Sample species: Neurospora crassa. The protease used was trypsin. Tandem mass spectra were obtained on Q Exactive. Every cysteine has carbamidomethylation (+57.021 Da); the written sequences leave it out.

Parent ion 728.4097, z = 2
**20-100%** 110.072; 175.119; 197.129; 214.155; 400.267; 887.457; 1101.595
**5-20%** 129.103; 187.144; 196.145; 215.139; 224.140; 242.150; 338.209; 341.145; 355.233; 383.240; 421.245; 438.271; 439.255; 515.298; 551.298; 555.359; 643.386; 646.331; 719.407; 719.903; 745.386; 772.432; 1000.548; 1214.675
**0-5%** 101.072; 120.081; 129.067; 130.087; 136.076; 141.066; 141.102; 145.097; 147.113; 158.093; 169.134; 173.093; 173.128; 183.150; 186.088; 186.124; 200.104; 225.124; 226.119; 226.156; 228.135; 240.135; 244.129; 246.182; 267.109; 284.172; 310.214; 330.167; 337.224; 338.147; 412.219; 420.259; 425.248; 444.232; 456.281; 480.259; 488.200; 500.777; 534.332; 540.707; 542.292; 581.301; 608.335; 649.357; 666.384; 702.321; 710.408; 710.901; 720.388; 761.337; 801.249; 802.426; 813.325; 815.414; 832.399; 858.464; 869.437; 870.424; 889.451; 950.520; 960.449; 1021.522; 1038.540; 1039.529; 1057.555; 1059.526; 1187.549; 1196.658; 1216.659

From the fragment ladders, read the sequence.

Neutral mass 1454.805 Da (precursor m/z 728.4097, 2+).

y series, C-terminal residue first, counted from water plus a proton (19.018):
y1 175.119: +156.101 = R
y3 400.267: +225.148 = a gap that could be K + P
y4 515.298: +115.031 = D
y5 643.386: +128.088 = K
y6 772.432: +129.046 = E
y7 887.457: +115.025 = D
y8 1000.548: +113.091 = L/I
y9 1101.595: +101.047 = T
y10 1214.675: +113.080 = L/I
Remaining mass between the last y ion and MH+: 241.14 = a gap that could be L/I + Q

Series: b; read from: N-terminus; start: a proton (1.007):
b2 242.150: +241.143 = a gap that could be L/I + Q
b3 355.233: +113.083 = L/I
b4 456.281: +101.048 = T

Reading, N- to C-terminus: [gap 241.143]LTLDEKD[gap 225.148]R (unresolved stretches are given as masses). I and L are not distinguished.

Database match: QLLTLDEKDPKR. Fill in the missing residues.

QL accounts for the 241.143 gap (calc. 241.143).
PK accounts for the 225.148 gap (calc. 225.148).
The whole peptide comes to 1454.809 Da, against 1454.805 measured.

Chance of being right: 0.99
What each peak is:
- 175.119: y(1)
- 400.267: y(3)
- 515.298: y(4)
- 643.386: y(5)
- 772.432: y(6)
- 887.457: y(7)
- 444.232: y(7)^2
- 1000.548: y(8)
- 500.777: y(8)^2
- 1101.595: y(9)
- 551.298: y(9)^2
- 1214.675: y(10)
- 242.150: b(2)
- 355.233: b(3)
- 456.281: b(4)
- 158.093: y(1)-17
- 383.240: y(3)-17
- 870.424: y(7)-17
- 542.292: y(9)-18^2
- 1196.658: y(10)-18
- 224.140: b(2)-18
- 225.124: b(2)-17
- 337.224: b(3)-18
- 338.209: b(3)-17
- 438.271: b(4)-18
- 439.255: b(4)-17
- 666.384: b(6)-18
- 1038.540: b(9)-18
- 1039.529: b(9)-17
- 101.072: a(1)
- 214.155: a(2)
- 719.407: parent-18^2
- 719.903: parent-17^2
- 187.144: internal LT-28
- 197.129: internal LT-18
- 215.139: internal LT
- 226.156: internal PK
- 244.129: internal KD
- 330.167: internal TLD
- 488.200: internal DEKD